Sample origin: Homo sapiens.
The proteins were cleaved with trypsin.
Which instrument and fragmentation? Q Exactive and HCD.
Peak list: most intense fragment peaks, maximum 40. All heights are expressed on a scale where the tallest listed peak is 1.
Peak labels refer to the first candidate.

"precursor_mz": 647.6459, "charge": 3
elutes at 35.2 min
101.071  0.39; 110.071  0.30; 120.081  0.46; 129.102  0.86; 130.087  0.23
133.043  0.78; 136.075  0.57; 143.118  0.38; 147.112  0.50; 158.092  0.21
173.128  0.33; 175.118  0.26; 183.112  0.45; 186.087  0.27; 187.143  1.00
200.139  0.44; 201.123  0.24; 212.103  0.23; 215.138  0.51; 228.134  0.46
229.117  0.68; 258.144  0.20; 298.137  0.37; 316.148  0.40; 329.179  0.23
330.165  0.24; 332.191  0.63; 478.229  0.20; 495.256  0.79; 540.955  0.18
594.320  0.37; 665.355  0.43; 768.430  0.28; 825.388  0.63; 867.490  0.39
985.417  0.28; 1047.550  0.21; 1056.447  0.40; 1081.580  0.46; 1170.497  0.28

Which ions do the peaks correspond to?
{"187.143": "internal TL-CO", "129.102": "y1-H2O", "495.256": "y4", "133.043": "C(cam) immonium", "229.117": "b2", "332.191": "y3", "825.388": "y7", "136.075": "Y immonium", "215.138": "internal TL", "147.112": "y1", "228.134": "internal LN", "200.139": "internal LN-CO", "665.355": "y6", "1056.447": "y9", "316.148": "b3", "101.071": "Q immonium", "298.137": "b3-H2O", "594.320": "y5", "985.417": "y8", "1170.497": "y10", "186.087": "internal NA", "201.123": "a2", "130.087": "y1-NH3", "329.179": "internal SLQ", "158.092": "internal NA-CO", "258.144": "y2-NH3", "478.229": "y4-NH3"}

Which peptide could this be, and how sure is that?
LDSLQTLNAC(cam)C(cam)AVYGQK (near certain)

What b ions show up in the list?
b2 and b3.

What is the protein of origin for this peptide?
MMS19 nucleotide excision repair protein homolog (MMS19, Q96T76), residues 276 to 292.